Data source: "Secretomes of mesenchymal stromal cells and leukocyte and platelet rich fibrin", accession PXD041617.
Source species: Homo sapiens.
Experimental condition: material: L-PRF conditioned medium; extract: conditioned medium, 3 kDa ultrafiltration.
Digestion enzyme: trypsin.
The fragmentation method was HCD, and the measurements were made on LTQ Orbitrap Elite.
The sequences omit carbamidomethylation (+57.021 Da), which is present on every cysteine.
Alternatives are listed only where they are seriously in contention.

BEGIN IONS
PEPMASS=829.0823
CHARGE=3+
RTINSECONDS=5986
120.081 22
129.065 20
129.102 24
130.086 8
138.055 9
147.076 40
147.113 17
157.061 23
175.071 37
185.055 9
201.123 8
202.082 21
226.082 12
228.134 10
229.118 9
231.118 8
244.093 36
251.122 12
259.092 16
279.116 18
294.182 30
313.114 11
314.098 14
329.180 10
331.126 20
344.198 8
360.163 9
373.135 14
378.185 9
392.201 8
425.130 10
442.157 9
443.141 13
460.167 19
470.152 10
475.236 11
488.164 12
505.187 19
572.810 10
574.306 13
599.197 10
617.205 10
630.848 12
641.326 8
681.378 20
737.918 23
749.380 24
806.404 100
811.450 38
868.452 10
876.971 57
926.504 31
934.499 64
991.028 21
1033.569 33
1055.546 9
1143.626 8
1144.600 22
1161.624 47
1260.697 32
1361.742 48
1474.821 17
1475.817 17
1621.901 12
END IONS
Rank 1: SSSNEEVMFLTVQVKGPTQEFK (confident)
Molecular formula: C109H173N27O37S | Calculated mass: 2484.2206 Da | Bond coverage: 16 of 21 | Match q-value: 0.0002 | Measured neutral mass: 2484.225 Da | Residues whose order the peaks leave open: S3-N4, P17-E20
Fragment assignments: 806.404 is y7 | 934.499 is y8 | 876.971 is y15²⁺ | 1361.742 is y12 | 1161.624 is y10 | 147.076 is a2 | 811.450 is y14²⁺ | 175.071 is b2 | 244.093 is b3-H2O | 1033.569 is y9 | 1260.697 is y11 | 926.504 is y16²⁺ | 294.182 is y2 | 129.102 is y1-H2O | 749.380 is y6 | 737.918 is y13²⁺ | 157.061 is b2-H2O | 1144.600 is y10-NH3 | 120.081 is F immonium | 202.082 is SN internal | 991.028 is y17²⁺ | 331.126 is SNE internal | 681.378 is y12²⁺ | 460.167 is SNEE internal | 505.187 is b5 | 279.116 is MF internal | 1475.817 is y13 iso1 | 147.113 is y1 | 1474.821 is y13 | 259.092 is EE internal | 373.135 is NEE internal | 251.122 is MF-CO internal | 630.848 is y11²⁺ | 488.164 is b5-NH3 | 1621.901 is y14 | 313.114 is SNE-H2O internal | 617.205 is b6-NH3 | 228.134 is VQ internal | 868.452 is y15-NH3²⁺ | 329.180 is TVQ internal | 229.118 is EV internal | 1055.546 is y18²⁺ | 378.185 is VMF internal | 231.118 is VM internal | 201.123 is TV internal | 1143.626 is y10-H2O | 130.086 is y1-NH3 | 392.201 is MFL internal